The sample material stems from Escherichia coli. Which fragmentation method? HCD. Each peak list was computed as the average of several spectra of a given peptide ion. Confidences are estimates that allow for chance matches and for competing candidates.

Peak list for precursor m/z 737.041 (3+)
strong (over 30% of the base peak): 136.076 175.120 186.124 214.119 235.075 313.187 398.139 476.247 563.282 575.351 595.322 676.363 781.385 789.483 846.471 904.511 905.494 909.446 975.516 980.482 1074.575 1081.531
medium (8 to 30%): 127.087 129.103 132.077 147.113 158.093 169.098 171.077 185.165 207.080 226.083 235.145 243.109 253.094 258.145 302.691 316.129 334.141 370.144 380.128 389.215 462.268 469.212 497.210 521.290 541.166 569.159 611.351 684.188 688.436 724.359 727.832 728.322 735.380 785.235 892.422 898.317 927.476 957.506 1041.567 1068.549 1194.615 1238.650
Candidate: NVVINATDSTITAQGEGTYVR
Confidence: secure, 99%
PTMs: none | Elemental formula: C93H153N27O35 | Theoretical neutral mass: 2208.1022 Da | Share of listed intensity explained: 35% | Residues whose order the peaks leave open: N1-V2, N5-A6, T7-T10, G17-V20
Fragment matches: 136.076 = imm. Y; 158.093 = y1-NH3; 175.120 = y1; 186.124 = a2; 214.119 = b2; 313.187 = b3; 595.322 = y5; 611.351 = b6; 724.359 = y6; 781.385 = y7; 892.422 = y17(2+); 909.446 = y8; 980.482 = y9; 1081.531 = y10; 1194.615 = y11